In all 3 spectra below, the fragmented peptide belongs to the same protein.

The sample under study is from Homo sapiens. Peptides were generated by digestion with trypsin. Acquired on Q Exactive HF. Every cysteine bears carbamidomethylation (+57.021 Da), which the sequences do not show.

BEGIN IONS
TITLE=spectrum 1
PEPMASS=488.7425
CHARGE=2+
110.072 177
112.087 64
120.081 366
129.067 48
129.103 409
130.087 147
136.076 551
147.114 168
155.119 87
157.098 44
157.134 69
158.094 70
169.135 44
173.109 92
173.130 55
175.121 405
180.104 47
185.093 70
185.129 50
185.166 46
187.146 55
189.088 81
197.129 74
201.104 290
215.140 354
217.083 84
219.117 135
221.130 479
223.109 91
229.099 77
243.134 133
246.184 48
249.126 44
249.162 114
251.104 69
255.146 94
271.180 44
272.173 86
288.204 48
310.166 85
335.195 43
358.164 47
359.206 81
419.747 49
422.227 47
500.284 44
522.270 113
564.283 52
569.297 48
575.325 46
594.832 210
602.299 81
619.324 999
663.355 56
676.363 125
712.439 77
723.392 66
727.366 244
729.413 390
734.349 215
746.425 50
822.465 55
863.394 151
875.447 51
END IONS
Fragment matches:
- y1 +R, 175.12
- y2 +P, 272.17
- y3 +S, 359.21
- y4 +Y, 522.27
- y5 +P, 619.32
- y5^2+, 310.17
- y6 +D, 734.35
- y7 +E, 863.39
- b2 +IE, 243.13
- b3 +D, 358.16
- y1-NH3, 158.09
- y2-NH3, 255.15
- y5-NH3, 602.30
- a2, 215.14
- Imm-R-NH3, 112.09
- Imm-Y, 136.08
Sequence: IEDPYSPR (confidence 0.99)

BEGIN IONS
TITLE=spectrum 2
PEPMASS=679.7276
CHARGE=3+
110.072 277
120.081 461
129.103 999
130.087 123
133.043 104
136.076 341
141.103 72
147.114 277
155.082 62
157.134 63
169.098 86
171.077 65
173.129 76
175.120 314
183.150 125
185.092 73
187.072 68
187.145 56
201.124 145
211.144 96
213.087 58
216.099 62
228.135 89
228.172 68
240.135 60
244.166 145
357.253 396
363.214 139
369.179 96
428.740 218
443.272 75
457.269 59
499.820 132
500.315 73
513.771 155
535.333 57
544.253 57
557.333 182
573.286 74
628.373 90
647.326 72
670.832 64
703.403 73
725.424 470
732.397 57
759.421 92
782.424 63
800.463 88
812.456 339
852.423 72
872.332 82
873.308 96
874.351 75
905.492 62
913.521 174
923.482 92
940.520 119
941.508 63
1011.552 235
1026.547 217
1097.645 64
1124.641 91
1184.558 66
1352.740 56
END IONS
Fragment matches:
- y1 +K, 147.11
- y3 +PL, 357.25
- y6 +AAE, 628.37
- y7 +P, 725.42
- y7^2+, 363.21
- y8 +S, 812.46
- y9 +Q, 940.52
- y10 +A, 1011.55
- y11 +L, 1124.64
- y13 +DI, 1352.74
- y17^2+, 905.49
- b2 +KV, 228.17
- b5 +SEI, 557.33
- b7 +KD, 800.46
- b8 +I, 913.52
- b8^2+, 457.27
- b10 +LA, 1097.65
- y1-H2O, 129.10
- y1-NH3, 130.09
- y9-NH3, 923.48
- b2-NH3, 211.14
- b14-NH3^2+, 732.40
- internal-PAA, 240.14
- internal-PAAE, 369.18
Sequence: KVSEIKDILAQSPAAEPLK (confidence 0.99)

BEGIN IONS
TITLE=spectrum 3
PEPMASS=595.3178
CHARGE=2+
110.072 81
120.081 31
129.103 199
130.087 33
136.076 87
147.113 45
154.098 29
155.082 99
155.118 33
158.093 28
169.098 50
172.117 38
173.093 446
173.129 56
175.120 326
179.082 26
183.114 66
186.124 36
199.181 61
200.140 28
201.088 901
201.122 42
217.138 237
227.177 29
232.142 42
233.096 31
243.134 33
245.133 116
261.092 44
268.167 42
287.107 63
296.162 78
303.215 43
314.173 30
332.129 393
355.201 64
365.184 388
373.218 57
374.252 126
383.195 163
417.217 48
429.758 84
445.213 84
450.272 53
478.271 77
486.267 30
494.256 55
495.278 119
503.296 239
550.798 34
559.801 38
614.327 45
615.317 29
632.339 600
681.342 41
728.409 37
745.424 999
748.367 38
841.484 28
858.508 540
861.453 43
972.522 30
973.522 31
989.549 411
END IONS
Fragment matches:
- y1 +R, 175.12
- y2 +K, 303.22
- y3 +A, 374.25
- y4 +E, 503.30
- y5 +E, 632.34
- y6 +L, 745.42
- y6^2+, 373.22
- y7 +L, 858.51
- y7^2+, 429.76
- y8 +M, 989.55
- y8^2+, 495.28
- y9^2+ +E, 559.80
- b2 +AE, 201.09
- b3 +M, 332.13
- b4 +L, 445.21
- y1-NH3, 158.09
- y4-NH3, 486.27
- y5-H2O, 614.33
- y5-NH3, 615.32
- y7-NH3, 841.48
- y8-NH3, 972.52
- y9-H2O^2+, 550.80
- a2, 173.09
- a4, 417.22
- internal-LL-CO, 199.18
- internal-AK, 200.14
- internal-ML-CO, 217.14
- internal-LL, 227.18
- internal-EM-CO, 233.10
- internal-LE, 243.13
- internal-ML, 245.13
- internal-EM, 261.09
- y8-NH3 isotope, 973.52
Sequence: AEMLLEEAKR (confidence 0.99)

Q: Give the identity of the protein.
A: Laminin subunit beta-1 (LAMB1, P07942).